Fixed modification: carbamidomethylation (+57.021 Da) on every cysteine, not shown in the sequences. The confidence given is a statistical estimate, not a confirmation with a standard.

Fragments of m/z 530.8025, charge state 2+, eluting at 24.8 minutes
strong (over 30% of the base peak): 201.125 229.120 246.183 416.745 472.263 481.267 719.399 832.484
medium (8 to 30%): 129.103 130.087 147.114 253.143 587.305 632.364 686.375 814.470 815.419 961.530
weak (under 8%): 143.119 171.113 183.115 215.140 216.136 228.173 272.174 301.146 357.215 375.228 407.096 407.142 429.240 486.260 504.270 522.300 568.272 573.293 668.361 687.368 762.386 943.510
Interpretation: VELSKEEVK
Certainty: 99%
Calculated monoisotopic mass: 1059.5812 Da
Cleavages seen: 8 of 8
From protein: Periodic tryptophan protein 1 homolog (PWP1, Q13610)
Position in protein: 25-33
Marked peaks:
| m/z | ion |
|---|---|
| 129.103 | y1-H2O |
| 130.087 | y1-NH3 |
| 147.114 | y1 |
| 201.125 | a2 |
| 216.136 | int SK |
| 228.173 | y2-H2O |
| 229.120 | b2 |
| 246.183 | y2 |
| 357.215 | y3-H2O |
| 375.228 | y3 |
| 416.745 | y7++ |
| 429.240 | b4 |
| 472.263 | y8-H2O++ |
| 481.267 | y8++ |
| 486.260 | y4-H2O |
| 504.270 | y4 |
| 632.364 | y5 |
| 668.361 | b6-H2O |
| 686.375 | b6 |
| 719.399 | y6 |
| 814.470 | y7-H2O |
| 815.419 | b7 |
| 832.484 | y7 |
| 943.510 | y8-H2O |
| 961.530 | y8 |

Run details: Sample origin: Homo sapiens. Digestion of the proteins employed trypsin. Note that fragmentation was by HCD.